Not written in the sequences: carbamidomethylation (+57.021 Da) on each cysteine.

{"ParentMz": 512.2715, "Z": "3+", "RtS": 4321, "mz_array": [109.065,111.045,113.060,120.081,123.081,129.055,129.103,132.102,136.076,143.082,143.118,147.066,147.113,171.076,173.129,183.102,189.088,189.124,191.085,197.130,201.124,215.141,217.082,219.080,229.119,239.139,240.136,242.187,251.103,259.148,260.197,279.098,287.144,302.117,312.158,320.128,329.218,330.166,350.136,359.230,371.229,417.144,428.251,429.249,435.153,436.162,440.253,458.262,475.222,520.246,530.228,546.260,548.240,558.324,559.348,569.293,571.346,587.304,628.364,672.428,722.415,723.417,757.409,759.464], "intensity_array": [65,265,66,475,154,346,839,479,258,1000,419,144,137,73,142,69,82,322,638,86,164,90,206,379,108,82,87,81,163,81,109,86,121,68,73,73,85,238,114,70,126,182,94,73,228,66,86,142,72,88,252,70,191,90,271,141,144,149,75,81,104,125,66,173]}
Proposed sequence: SMTDLVESLKEIGI
Estimated probability: 99%
Not ruled out: -
Modifications: none
Chemical formula: C66H115N15O24S
Calculated monoisotopic mass: 1533.7960 Da
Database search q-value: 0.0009
Order not fixed by the main ion series: S1-M2, V6-E7, K10-I12
Peak identities: {"y1": 132.102, "y2": 189.124, "y5": 559.348, "y6": 672.428, "y7": 759.464, "b2": 219.080, "b3": 320.128, "b4": 435.153, "b5": 548.240, "y7-H2O++": 371.229, "b3-H2O": 302.117, "b4-H2O": 417.144, "b5-H2O": 530.228, "a2": 191.085, "a5": 520.246, "internal TDL-H2O": 312.158, "internal SLK": 329.218, "internal TDL": 330.166, "internal KEIG": 428.251, "internal ESLK": 458.262}

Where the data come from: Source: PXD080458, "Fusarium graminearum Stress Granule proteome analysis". Species: Fusarium graminearum. Experimental condition: extract: stress granule-enriched fraction. The proteins were cleaved with trypsin. Spectrometer: Q Exactive.